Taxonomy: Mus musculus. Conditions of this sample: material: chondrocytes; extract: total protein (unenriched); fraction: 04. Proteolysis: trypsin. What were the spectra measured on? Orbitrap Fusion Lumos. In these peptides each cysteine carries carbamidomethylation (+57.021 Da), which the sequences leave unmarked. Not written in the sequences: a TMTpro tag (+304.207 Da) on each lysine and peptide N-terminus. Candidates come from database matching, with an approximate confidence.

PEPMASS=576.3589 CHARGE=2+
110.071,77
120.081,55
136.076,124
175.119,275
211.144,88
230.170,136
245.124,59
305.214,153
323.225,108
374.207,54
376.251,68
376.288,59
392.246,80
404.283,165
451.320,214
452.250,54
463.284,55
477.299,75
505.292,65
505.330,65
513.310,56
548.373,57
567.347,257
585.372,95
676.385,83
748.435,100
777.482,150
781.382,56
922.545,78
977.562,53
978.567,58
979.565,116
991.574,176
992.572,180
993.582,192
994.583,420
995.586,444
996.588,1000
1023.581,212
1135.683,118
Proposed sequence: VYPLISR
Est. probability: 95%
Modifications: only the fixed ones
Formula: C48[13C]7H91N11[15N]2O13
Calculated mass: 1150.7035 Da
Precursor error: -0.2 ppm
Explained intensity: 25%
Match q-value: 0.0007
Order not shown by the fragments: P3-L4, I5-S6
Marked peaks: 136.076 is immonium Y | 175.119 is y1 | 245.124 is y2-17 | 305.214 is tag ion | 374.207 is internal YPL | 376.288 is a1 | 404.283 is b1 | 567.347 is b2 | 585.372 is y5 | 748.435 is y6 | 777.482 is b4